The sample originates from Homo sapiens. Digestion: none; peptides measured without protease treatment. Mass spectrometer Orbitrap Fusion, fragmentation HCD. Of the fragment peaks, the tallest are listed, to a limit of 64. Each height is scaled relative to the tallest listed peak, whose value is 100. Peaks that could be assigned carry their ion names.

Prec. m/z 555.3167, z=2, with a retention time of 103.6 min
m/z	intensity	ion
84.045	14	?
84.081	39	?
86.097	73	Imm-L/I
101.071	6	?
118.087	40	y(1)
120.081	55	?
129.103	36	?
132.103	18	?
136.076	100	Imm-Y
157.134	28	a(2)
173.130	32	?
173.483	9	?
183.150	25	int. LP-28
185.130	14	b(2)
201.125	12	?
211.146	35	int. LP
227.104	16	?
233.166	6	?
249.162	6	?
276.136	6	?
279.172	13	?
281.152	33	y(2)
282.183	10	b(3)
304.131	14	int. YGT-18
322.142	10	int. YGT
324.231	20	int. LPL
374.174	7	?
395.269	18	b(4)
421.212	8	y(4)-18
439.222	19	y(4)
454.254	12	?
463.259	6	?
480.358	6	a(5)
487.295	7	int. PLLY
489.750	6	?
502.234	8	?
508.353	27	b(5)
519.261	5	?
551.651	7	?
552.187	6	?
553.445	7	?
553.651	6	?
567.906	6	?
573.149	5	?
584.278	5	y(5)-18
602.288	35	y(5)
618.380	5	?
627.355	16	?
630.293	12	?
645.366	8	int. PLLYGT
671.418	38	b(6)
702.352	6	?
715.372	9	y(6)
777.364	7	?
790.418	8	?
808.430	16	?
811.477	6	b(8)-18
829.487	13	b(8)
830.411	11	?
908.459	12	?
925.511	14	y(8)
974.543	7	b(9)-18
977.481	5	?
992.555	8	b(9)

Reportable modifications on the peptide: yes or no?
No, nothing to report.

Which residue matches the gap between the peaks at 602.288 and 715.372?
The peaks are 113.084 apart, matching leucine or isoleucine (L/I) with residue mass 113.084.

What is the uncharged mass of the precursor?
That works out to 1108.619 Da: (m/z − 1.00728) × 2.

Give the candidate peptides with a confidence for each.
ALPLLYGTYV (confident)
Probably co-isolated: SLPEFQQFL, charge 2, m/z 554.79; its peaks: y(1) 132.103, b(2) 201.125, y(2) 279.172, b(6) 702.352, b(7) 830.411, y(7) 908.459, b(8) 977.481